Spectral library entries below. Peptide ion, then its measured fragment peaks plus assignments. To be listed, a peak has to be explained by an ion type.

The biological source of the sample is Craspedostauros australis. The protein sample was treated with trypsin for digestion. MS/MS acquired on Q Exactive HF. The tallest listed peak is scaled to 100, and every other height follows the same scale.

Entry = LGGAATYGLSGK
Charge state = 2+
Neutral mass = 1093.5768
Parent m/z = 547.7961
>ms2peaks
84.081,12 (Imm-K-NH3)
86.097,100 (Imm-L/I)
129.102,20 (y(1)-H2O)
130.086,8 (y(1)-NH3)
136.076,11 (Imm-Y)
143.118,12 (a(2))
147.113,15 (y(1))
171.113,14 (b(2))
201.123,13 (int(LS))
228.135,13 (b(3))
271.176,14 (a(4))
291.164,8 (y(3))
299.175,6 (b(4))
624.332,16 (y(6))
725.379,18 (y(7))
796.418,13 (y(8))
924.466,11 (y(10))
981.490,21 (y(11))
Match probability: 99%

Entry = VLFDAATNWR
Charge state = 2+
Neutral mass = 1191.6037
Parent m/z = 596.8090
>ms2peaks
86.097,69 (Imm-L/I)
120.081,45 (Imm-F)
175.119,13 (y(1))
185.164,100 (a(2))
187.071,6 (int(DA))
213.159,52 (b(2))
235.107,8 (int(FD-CO))
263.102,11 (int(FD))
334.138,6 (int(FDA))
475.243,6 (y(3))
576.286,25 (y(4))
647.323,37 (y(5))
718.358,55 (y(6))
833.387,52 (y(7))
980.456,84 (y(8))
Match probability: 99%